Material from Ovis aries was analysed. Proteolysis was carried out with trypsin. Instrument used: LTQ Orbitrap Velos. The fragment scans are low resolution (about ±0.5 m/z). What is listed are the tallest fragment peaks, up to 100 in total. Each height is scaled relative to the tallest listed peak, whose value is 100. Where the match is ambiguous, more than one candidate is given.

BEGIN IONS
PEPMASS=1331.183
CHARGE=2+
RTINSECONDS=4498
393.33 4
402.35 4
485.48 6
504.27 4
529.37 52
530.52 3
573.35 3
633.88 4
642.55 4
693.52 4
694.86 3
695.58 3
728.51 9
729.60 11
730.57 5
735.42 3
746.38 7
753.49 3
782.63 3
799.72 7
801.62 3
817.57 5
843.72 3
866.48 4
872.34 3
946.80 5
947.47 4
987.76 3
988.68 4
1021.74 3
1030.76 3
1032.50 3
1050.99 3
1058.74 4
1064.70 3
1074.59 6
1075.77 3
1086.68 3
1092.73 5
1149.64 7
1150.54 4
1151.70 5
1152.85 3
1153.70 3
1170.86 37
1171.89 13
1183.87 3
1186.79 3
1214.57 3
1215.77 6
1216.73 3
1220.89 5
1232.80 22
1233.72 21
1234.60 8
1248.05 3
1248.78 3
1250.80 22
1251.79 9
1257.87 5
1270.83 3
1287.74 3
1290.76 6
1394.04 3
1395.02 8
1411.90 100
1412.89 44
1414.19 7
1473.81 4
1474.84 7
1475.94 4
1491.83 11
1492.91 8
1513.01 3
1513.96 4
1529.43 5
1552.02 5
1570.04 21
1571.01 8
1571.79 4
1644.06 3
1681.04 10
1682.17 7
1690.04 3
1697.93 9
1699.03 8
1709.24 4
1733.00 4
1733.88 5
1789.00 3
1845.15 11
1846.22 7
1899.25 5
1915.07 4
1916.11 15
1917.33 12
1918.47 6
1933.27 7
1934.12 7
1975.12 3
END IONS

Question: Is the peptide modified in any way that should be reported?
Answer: Affirmative: oxidation on M4.

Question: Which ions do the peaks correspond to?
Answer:
mz,ion
1411.90,y15
529.37,y5
1412.89,y15 M+1
1170.86,y12
1232.80,b12-H2O
1250.80,b12
1570.04,y17
1916.11,y20
1171.89,y12 M+1
1491.83,b15
1845.15,y19
729.60,y7
1681.04,y18-NH3
728.51,b7-H2O
1697.93,y18
1251.79,b12 M+1
1492.91,b15 M+1
1571.01,y17 M+1
1699.03,y18 M+1
1846.22,y19 M+1
1682.17,y18-NH3 M+1
1149.64,b11
1474.84,b15-NH3
746.38,b7
1074.59,b10-H2O
817.57,b8
1092.73,b10
1257.87,y13
1552.02,y17-H2O
1733.88,b18 M+1
730.57,y7 M+1
1733.00,b18
1473.81,b15-H2O
1150.54,b11 M+1
642.55,y6
947.47,b9-NH3
1915.07,b20-H2O
1475.94,b15-NH3 M+1
530.52,y5 M+1
1394.04,y15-H2O
1064.70,a10
1513.01,y16

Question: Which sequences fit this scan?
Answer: SINM(ox)GNIAFQGTPGSPSGSLSIPITAK
Posterior probability: 99%

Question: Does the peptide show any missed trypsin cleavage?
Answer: No, none.

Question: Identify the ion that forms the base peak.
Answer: The ion observed at m/z 1411.90 is y15. It represents the last 15 residues (PGSPSGSLSIPITAK), charge 1+.